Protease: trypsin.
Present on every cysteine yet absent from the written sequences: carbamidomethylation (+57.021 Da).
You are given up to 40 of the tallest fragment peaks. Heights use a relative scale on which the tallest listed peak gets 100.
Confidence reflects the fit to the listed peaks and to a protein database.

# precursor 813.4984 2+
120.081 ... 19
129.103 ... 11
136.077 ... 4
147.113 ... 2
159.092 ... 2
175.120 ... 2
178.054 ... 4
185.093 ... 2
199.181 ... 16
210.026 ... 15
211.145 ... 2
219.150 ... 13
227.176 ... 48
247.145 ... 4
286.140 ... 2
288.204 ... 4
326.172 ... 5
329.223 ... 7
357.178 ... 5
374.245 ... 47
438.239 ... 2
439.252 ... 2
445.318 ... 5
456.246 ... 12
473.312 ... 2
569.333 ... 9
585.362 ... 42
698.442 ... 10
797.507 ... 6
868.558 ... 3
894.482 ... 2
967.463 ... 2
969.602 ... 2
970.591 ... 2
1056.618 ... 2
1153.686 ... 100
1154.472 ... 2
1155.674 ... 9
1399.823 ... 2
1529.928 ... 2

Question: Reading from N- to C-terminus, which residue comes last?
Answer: Lysine [K].

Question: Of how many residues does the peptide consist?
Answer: Its length is 15 residues.

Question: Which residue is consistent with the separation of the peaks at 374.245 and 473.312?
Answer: The spacing comes out at 99.067. That corresponds to valine (V), residue mass 99.068.

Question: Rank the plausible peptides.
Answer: LIFVPSTAVIPEVIK (99%)

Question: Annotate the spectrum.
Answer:
  1153.686 y11
  227.176 b2
  374.245 b3
  585.362 y5
  120.081 F immonium
  199.181 a2
  219.150 internal FV-CO
  456.246 internal PSTAV
  129.103 y1-H2O
  698.442 y6
  569.333 internal PSTAVI
  797.507 y7
  445.318 a4
  357.178 internal PSTA
  326.172 internal PEV
  247.145 internal FV
  868.558 y8
  1399.823 y13
  473.312 b4
  286.140 internal PST
  185.093 internal PS
  969.602 y9
  147.113 y1
  211.145 internal IP

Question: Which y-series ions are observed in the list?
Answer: y1, y5, y6, y7, y8, y9, y11 and y13.

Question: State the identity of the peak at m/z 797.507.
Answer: The peak at m/z 797.507 is assigned to y7, which represents the last 7 residues (VIPEVIK), charge 1+.

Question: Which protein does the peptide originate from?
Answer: CBS domain containing protein (ACA1_248670, L8GY23), residues 30 to 44.

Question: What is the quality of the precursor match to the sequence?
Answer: The calculated m/z comes out at 813.4975, for an error of +1.1 ppm.